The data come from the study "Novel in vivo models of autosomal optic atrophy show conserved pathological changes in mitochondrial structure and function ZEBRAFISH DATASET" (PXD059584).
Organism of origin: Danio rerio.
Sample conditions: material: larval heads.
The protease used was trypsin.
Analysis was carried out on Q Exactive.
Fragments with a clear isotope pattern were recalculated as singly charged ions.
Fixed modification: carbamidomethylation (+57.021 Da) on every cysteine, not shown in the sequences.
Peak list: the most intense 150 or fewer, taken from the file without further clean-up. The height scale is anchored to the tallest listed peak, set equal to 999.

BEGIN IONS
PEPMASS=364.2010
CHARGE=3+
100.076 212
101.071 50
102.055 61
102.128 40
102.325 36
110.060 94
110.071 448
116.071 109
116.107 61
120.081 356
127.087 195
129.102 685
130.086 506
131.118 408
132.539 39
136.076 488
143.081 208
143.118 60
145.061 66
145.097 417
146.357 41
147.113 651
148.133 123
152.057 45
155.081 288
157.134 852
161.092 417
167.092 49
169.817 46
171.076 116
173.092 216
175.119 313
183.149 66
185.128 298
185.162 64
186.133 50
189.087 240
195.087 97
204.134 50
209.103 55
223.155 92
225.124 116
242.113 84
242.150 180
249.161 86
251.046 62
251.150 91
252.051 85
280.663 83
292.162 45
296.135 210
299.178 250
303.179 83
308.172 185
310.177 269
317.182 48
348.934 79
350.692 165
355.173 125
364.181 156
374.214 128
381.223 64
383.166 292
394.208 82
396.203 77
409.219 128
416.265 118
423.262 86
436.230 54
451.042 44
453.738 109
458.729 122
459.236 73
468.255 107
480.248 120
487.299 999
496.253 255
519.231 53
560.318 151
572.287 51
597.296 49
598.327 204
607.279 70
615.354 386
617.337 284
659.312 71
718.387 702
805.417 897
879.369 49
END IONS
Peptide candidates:
#1 LATSTGHIYK (99%)
Mods: none | Elemental formula: C49H79N13O15 | Intensity explained: 46% | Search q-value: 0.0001 | Taxon: Danio rerio | Neutral mass: 1089.581 Da | Order not shown by the fragments: L1-A2
Peak identities:
| m/z | ion |
|---|---|
| 110.071 | H immonium |
| 129.102 | y1-H2O |
| 130.086 | y1-NH3 |
| 136.076 | Y immonium |
| 147.113 | y1 |
| 157.134 | a2 |
| 185.128 | b2 |
| 186.133 | b2 isotope |
| 280.663 | y4++ |
| 296.135 | internal TGH |
| 308.172 | internal GHI |
| 310.177 | y2 |
| 350.692 | y6-H2O++ |
| 383.166 | internal STGH |
| 394.208 | y7-H2O++ |
| 409.219 | internal TGHI |
| 423.262 | y3 |
| 453.738 | y8++ |
| 480.248 | y9-H2O++ |
| 560.318 | y4 |
| 617.337 | y5 |
| 718.387 | y6 |
| 805.417 | y7 |